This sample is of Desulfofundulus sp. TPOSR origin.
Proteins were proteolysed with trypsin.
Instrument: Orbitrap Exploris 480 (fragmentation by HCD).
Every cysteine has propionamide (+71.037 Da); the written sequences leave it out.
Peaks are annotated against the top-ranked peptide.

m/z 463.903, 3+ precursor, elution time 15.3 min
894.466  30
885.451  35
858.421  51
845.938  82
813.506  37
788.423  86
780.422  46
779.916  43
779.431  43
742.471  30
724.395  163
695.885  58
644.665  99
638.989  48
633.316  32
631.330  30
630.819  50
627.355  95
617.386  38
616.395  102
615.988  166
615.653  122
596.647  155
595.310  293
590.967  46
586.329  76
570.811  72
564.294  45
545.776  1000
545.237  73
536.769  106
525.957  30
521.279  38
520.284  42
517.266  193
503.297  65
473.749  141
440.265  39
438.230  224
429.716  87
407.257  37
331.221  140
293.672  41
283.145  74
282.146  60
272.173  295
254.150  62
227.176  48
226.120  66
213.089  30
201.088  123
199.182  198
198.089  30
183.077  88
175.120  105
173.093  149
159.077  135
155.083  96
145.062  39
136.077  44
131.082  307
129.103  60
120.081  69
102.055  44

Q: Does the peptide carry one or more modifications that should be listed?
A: No modifications to list.

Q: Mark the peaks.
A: 175.120 y1 +R | 331.221 y2 +R | 438.230 y7²⁺ | 473.749 y8²⁺ +A | 517.266 y9²⁺ +S | 545.776 y10²⁺ +G | 595.310 y11²⁺ +V | 201.088 b2 +EA | 633.316 y5-NH3 | 858.421 y7-NH3 | 429.716 y7-NH3²⁺ | 536.769 y10-H2O²⁺ | 183.077 b2-H2O | 282.146 b3-H2O | 102.055 a1 | 173.093 a2 | 131.082 internal SA-CO | 145.062 internal GS | 159.077 internal SA | 226.120 internal PQ | 545.237 internal PQFGD | 120.081 immonium F

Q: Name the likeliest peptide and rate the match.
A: EAVGSAPQFGDRR
Confidence in the match: confident, 99%